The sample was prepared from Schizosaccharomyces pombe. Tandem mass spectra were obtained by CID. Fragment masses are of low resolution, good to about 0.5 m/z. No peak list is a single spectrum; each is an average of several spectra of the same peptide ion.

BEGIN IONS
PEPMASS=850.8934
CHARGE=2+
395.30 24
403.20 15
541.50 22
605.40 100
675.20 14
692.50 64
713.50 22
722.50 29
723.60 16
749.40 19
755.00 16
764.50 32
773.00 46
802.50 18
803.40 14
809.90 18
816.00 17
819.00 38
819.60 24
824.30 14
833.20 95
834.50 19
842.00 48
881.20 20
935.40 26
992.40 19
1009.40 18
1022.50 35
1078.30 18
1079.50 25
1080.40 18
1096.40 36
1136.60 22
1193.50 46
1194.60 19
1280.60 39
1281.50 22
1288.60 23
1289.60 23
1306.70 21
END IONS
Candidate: GVTYSGNSDQSPLTM(+15.99)K (confidence 99%)
Mods: oxidation on M15
Formula: C70H113N19O28S
Calculated mass: 1699.7723 Da
Matched intensity: 67%
Bond coverage: 10 of 15
Taxon: Schizosaccharomyces pombe
Assignments:
y3 395.30
y5 605.40
y6 692.50
y8 935.40
y9 1022.50
y10 1136.60
y12 1280.60
y13(2+) 722.50
y14(2+) 773.00
b9 881.20
b10 1009.40
b11 1096.40
b13 1306.70
y7-H2O 802.50
y13-H2O(2+) 713.50
b4-H2O 403.20
b8-NH3 749.40
b10-NH3 992.40
b11-NH3 1079.50
b13-H2O 1288.60
b13-NH3 1289.60
y11 or b12 1193.50
parent-H2O(2+) 842.00
b11-NH3 13C 1080.40
y12 13C 1281.50